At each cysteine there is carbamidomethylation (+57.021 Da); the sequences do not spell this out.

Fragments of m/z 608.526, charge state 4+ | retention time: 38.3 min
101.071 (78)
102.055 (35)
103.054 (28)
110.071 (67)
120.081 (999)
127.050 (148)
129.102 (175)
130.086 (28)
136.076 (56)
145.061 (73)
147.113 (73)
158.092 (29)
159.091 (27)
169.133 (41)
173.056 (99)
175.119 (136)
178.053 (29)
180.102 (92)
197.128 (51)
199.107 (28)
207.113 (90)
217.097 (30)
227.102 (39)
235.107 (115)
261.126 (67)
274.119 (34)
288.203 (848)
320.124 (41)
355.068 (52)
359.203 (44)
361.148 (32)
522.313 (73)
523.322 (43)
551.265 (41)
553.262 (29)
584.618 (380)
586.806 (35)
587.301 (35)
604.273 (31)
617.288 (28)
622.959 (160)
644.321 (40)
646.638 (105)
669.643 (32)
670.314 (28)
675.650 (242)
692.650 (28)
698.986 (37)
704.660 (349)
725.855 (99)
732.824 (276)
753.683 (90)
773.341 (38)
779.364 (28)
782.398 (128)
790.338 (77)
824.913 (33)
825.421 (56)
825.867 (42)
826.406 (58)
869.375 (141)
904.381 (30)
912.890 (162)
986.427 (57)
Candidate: GDFSSANN(deam)RDNTYNRVSEDLR
Confidence: 25%
Alternatives: GDFSSANNRDNTYN(deam)RVSEDLR, probability 25%; GDFSSAN(deam)NRDNTYNRVSEDLR, probability 20%; GDFSSANNRDN(deam)TYNRVSEDLR, probability 20%
The fragments leave the site open.
From protein: Fibrinogen alpha chain (FGA, P02671)
Protein positions: 115-135
Taxon: Homo sapiens
Assigned peaks (top candidate):
m/z 102.06: imm. E
m/z 120.08: imm. F
m/z 136.08: imm. Y
m/z 145.06: a2
m/z 158.09: y1-NH3
m/z 173.06: b2
m/z 175.12: y1
m/z 207.11: internal-FS-CO
m/z 217.10: internal-FS-H2O
m/z 235.11: internal-FS
m/z 288.20: y2
m/z 320.12: b3
m/z 604.27: precursor-NH3^4
m/z 622.96: y15^3
m/z 646.64: y16^3
m/z 675.65: y17^3
m/z 704.66: y18^3
m/z 753.68: y19^3

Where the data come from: Sample source (organism): Homo sapiens. Digestion was done with trypsin. The spectra were recorded with HCD fragmentation.